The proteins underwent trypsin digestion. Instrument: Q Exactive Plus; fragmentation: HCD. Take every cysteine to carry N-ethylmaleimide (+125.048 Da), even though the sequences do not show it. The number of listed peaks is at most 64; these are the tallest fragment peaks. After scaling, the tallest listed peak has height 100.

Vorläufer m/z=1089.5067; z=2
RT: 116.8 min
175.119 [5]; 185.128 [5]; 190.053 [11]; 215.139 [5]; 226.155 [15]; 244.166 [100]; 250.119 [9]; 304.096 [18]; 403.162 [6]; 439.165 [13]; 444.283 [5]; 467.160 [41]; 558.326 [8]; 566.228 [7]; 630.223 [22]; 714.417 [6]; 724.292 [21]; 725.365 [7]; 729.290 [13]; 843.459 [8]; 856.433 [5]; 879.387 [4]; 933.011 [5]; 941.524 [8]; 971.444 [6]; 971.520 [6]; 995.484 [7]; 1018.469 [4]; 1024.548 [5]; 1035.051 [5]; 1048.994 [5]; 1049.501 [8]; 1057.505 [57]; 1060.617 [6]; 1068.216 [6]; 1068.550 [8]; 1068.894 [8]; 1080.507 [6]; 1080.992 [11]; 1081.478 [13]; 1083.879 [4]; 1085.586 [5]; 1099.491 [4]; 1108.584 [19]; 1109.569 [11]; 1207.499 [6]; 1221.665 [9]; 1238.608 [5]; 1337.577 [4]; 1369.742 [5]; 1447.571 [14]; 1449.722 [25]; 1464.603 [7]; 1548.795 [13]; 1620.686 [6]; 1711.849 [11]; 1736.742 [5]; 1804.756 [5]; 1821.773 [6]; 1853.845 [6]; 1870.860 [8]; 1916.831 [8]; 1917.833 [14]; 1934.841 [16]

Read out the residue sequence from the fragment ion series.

Precursor at m/z 1089.5067 and 2+, hence neutral mass 2176.999 Da.

y series, reading in from the C-terminus, initial value water plus a proton (19.018):
y2 244.166: +225.148 = perhaps K + P (order unknown)
y4 444.283: +200.117 = perhaps L/I + S, or T + V (order unknown)
y5 558.326: +114.043 = N
y ion 714.417: +156.091 = perhaps R, or G + V (order unknown)
y ion 843.459: +129.042 = E
y ion 971.520: +128.061 = Q
y ion 1108.584: +137.064 = H
y ion 1221.665: +113.081 = L/I
y ion 1449.722: +228.057 = C(+125.05)
y ion 1548.795: +99.073 = V
y ion 1711.849: +163.054 = Y
Step from the last y ion to MH+: 466.16 = a stretch of undetermined residues

b series from the N-terminal end, starting value H+ (1.007):
b1 190.053: +189.046 = M(+15.99) with the terminal +42.01
b2 304.096: +114.043 = N
b3 467.160: +163.064 = Y
b4 630.223: +163.063 = Y
b5 729.290: +99.067 = V
b ion 1207.499: +478.209 = a stretch of undetermined residues
b ion 1464.603: +257.104 = perhaps A + W, or E + Q (order unknown)
b ion 1620.686: +156.083 = perhaps R, or G + V (order unknown)
b ion 1821.773: +201.087 = perhaps N + S (order unknown)
b ion 1934.841: +113.068 = L/I
Last b ion to MH+ minus water: 225.15 = perhaps K + P (order unknown)

Joining the ladders at b 1821.773 and y 444.283: 87.04 = S

That gives (ac)-M(ox)NYYVCLHQE[156.083 Da]NSL[225.148 Da]; these steps do not settle the rest. Leu and Ile weigh the same, so both are written L.

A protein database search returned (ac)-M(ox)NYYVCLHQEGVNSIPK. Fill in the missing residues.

GV weighs 156.090, for the gap of 156.083.
PK weighs 225.148, for the gap of 225.148.
Calculated mass 2176.992 Da; observed 2176.999 Da.

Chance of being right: 0.99
Labelled peaks: b1 = 190.053, y2-H2O = 226.155, y2 = 244.166, b2 = 304.096, b3-CH4SO = 403.162, a3 = 439.165, y4 = 444.283, b3 = 467.160, y5 = 558.326, b4-CH4SO = 566.228, b4 = 630.223, y7 = 714.417, b10-NH3²⁺ = 724.292, y12²⁺ = 725.365, b5 = 729.290, y8 = 843.459, y14²⁺ = 856.433, y9 = 971.520, prec-CH4SO²⁺ = 1057.505, prec-H2O²⁺ = 1080.507, prec-NH3²⁺ = 1080.992, y10 = 1108.584, b8 = 1207.499, y11 = 1221.665, b10-NH3 = 1447.571, y12 = 1449.722, b10 = 1464.603, y13 = 1548.795, b12 = 1620.686, y14 = 1711.849, b14-NH3 = 1804.756, b14 = 1821.773, b15-CH4SO = 1870.860, b15-H2O = 1916.831, b15-NH3 = 1917.833, b15 = 1934.841